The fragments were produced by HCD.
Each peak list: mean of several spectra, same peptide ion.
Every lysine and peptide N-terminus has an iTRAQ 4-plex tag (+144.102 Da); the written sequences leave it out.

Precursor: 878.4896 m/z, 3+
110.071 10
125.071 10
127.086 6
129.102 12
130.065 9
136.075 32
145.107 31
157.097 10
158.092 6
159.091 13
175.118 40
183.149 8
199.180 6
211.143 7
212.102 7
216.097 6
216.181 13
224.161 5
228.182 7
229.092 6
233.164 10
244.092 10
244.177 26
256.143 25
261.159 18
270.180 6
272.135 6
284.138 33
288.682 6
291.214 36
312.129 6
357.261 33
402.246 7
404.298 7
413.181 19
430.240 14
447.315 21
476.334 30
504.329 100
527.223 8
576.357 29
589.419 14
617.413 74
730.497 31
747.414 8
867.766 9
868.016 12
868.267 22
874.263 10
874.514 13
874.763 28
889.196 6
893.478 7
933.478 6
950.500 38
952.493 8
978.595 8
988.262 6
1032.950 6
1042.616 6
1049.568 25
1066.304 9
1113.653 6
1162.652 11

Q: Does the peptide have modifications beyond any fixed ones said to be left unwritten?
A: No, there is none to report.

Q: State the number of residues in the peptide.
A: Peptide length = 20 residues.

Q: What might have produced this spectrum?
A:
* VLFLLPWENNTLVGTTDEKR (0.99)

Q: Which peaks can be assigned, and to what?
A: y1 = 175.118 | y2 = 447.315 | y2++ = 224.161 | y3 = 576.357 | y3++ = 288.682 | y6 = 893.478 | y7 = 950.500 | y8 = 1049.568 | y9 = 1162.652 | b1 = 244.177 | b2 = 357.261 | b3 = 504.329 | b4 = 617.413 | b5 = 730.497 | y1-NH3 = 158.092 | y7-NH3 = 933.478 | a1 = 216.181 | a3 = 476.334 | a4 = 589.419 | int VG-CO = 129.102 | int VG = 157.097 | int LP-CO = 183.149 | int LP = 211.143 | int NT = 216.097 | int NN = 229.092 | int LF-CO = 233.164 | int EN = 244.092 | int PW-CO = 256.143 | int LF = 261.159 | int LVG = 270.180 | int PW = 284.138 | int EK = 402.246 | int PWE = 413.181 | int PWEN = 527.223 | imm. W = 159.091 | intact tag = 145.107

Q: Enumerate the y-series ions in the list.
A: y1, y2, y3, y6, y7, y8 and y9.

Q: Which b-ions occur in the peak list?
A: b1, b2, b3, b4 and b5.